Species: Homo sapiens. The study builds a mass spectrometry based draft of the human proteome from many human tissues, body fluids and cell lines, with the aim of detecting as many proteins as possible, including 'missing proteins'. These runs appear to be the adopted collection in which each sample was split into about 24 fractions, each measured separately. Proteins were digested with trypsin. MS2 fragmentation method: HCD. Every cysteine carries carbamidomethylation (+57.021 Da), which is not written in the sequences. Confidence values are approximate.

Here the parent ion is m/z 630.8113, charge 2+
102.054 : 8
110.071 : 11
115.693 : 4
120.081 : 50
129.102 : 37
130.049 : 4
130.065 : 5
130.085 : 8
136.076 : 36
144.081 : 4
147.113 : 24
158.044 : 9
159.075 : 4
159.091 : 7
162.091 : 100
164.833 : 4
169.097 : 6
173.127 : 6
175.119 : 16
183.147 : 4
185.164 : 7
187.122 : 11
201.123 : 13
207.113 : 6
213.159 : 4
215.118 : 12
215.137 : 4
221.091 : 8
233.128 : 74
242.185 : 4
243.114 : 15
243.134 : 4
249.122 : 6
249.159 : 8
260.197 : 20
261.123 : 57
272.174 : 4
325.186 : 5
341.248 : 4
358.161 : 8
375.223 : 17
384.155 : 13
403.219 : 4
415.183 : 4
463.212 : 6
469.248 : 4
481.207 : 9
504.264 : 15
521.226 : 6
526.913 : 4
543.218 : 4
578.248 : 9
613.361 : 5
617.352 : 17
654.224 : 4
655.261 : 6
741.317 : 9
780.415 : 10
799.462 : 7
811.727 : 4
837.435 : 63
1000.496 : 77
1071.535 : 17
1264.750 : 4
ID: [Acetyl]-FAYGYIEDLK 0.99
Mods: acetylation on the N-terminus; Monoisotopic mass: 1259.6074 Da; Error: +0.5 ppm; Cleavages seen: 9 of 9; Source protein: Leukocyte elastase inhibitor (SERPINB1, P30740); Organism: Homo sapiens; Neutral mass: 1259.608 Da; Order not shown by the fragments: none
Assigned peaks:
y1 147.113
y2 260.197
y3 375.223
y4 504.264
y5 617.352
y6 780.415
y7 837.435
y8 1000.496
y9 1071.535
b2 261.123
b4 481.207
y1-H2O 129.102
y1-NH3 130.085
y2-H2O 242.185
b2-H2O 243.114
a1 162.091
a2 233.128
int IE-CO 215.137
int YG 221.091
int IE 243.134
int IED 358.161
int YGY 384.155
int YIED 521.226
Imm-E 102.054
Imm-F 120.081
Imm-Y 136.076